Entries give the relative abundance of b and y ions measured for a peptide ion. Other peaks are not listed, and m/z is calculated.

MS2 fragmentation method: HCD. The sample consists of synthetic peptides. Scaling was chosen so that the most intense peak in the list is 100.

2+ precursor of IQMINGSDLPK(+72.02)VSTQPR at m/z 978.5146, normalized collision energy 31
175.119; 14 y1+
242.150; 100 b2+
272.172; 17 y2+
373.190; 52 b3+
400.230; 4 y3+
486.274; 5 b4+
492.777; 2 y8++
501.278; 3 y4+
588.310; 32 y5+
600.317; 3 b5+
657.339; 4 b6+
687.378; 13 y6+
728.379; 1 b13++
859.398; 7 b8+
887.495; 3 y7+
972.482; 1 b9+
984.547; 64 y8+
1097.631; 21 y9+
1212.658; 13 y10+
1299.690; 8 y11+
1356.712; 18 y12+
1368.719; 1 b12+
1470.755; 36 y13+
1583.839; 13 y14+
1714.879; 5 y15+

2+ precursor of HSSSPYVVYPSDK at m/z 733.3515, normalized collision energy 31
147.113; 54 y1+
225.098; 52 b2+
262.140; 22 y2+
312.130; 3 b3+
349.172; 9 y3+
379.677; 4 b7++
399.162; 7 b4+
429.211; 22 b8++
446.225; 100 y4+
496.215; 10 b5+
609.288; 19 y5+
659.278; 4 b6+
708.356; 20 y6+
758.347; 6 b7+
807.425; 2 y7+
857.415; 19 b8+
1020.479; 10 b9+
1067.541; 27 y9+
1154.573; 2 y10+
1241.605; 30 y11+
1328.637; 15 y12+

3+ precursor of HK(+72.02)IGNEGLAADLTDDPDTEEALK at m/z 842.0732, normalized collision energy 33
147.113; 21 y1+
260.197; 9 y2+
331.234; 10 y3+
338.182; 22 b2+
376.190; 9 b6++
404.701; 26 b7++
451.266; 13 b3+
460.277; 14 y4+
461.243; 35 b8++
496.762; 14 b9++
589.319; 7 y5+
622.331; 20 b5+
690.367; 23 y6+
751.373; 14 b6+
808.395; 100 b7+
902.447; 89 y8+
921.479; 50 b8+
992.516; 25 b9+
1017.474; 34 y9+
1063.553; 9 b10+
1132.500; 39 y10+
1178.580; 59 b11+
1233.548; 61 y11+
1346.632; 15 y12+
1461.659; 9 y13+

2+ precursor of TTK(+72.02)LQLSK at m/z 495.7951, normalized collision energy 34
147.113; 43 y1+
203.103; 24 b2+
234.145; 50 y2+
347.229; 38 y3+
394.747; 11 y6++
403.219; 12 b3+
445.271; 17 y7++
475.287; 34 y4+
516.303; 3 b4+
588.372; 90 y5+
788.488; 100 y6+
889.535; 24 y7+

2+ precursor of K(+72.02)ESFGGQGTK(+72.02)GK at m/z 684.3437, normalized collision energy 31
147.113; 56 y1+
204.134; 45 y2+
330.166; 40 b2+
374.203; 7 y7++
404.250; 38 y3+
417.198; 24 b3+
505.298; 19 y4+
562.320; 93 y5+
611.291; 31 b11++
690.378; 7 y6+
747.400; 55 y7+
804.421; 100 y8+
951.489; 44 y9+
1038.521; 84 y10+
1167.564; 39 y11+

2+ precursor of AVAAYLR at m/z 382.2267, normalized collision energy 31
171.113; 30 b2+
175.119; 10 y1+
242.150; 6 b3+
261.655; 1 y4++
288.203; 3 y2+
297.174; 1 y5++
313.187; 1 b4+
346.708; 1 y6++
451.266; 12 y3+
476.250; 1 b5+
522.303; 21 y4+
589.334; 1 b6+
593.341; 100 y5+
692.409; 2 y6+

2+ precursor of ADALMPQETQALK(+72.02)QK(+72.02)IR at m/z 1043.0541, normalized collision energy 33
175.119; 15 y1+
187.071; 4 b2+
258.108; 44 b3+
288.203; 8 y2+
371.193; 16 b4+
488.319; 6 y3+
502.233; 3 b5+
616.378; 11 y4+
792.441; 21 y12++
816.494; 16 y5+
857.961; 2 y13++
929.578; 12 y6+
1000.615; 20 y7+
1128.674; 12 y8+
1229.721; 24 y9+
1358.764; 15 y10+
1486.822; 6 y11+
1583.875; 100 y12+
1714.916; 8 y13+

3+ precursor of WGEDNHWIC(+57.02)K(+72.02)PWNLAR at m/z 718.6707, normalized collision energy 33
175.119; 18 y1+
244.108; 3 b2+
246.156; 4 y2+
330.185; 1 y5++
359.240; 5 y3+
373.151; 2 b3+
378.711; 12 y6++
473.283; 18 y4+
478.769; 2 y7++
488.178; 2 b4+
659.362; 20 y5+
739.279; 13 b6+
756.415; 100 y6+
833.917; 1 y12++
925.359; 7 b7+
956.531; 13 y7+
984.463; 1 y15++
1038.443; 6 b8+

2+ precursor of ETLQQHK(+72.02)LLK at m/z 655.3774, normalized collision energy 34
147.113; 100 y1+
231.098; 25 b2+
260.197; 41 y2+
369.182; 3 b6++
373.281; 15 y3+
483.790; 9 y7++
540.332; 20 y8++
573.397; 37 y4+
590.856; 15 y9++
710.456; 40 y5+
737.358; 9 b6+
838.515; 32 y6+
937.474; 16 b7+
966.573; 32 y7+
1050.558; 16 b8+
1079.657; 19 y8+

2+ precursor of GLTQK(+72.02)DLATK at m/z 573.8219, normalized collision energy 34
147.113; 32 y1+
171.113; 40 b2+
248.160; 42 y2+
272.160; 13 b3+
319.198; 35 y3+
374.216; 1 y6++
400.219; 2 b4+
414.727; 1 b7++
432.282; 31 y4+
438.245; 9 y7++
488.769; 15 y8++
545.311; 1 y9++
547.309; 49 y5+
600.335; 3 b5+
715.362; 1 b6+
747.425; 100 y6+
828.446; 1 b7+
875.483; 35 y7+
976.531; 65 y8+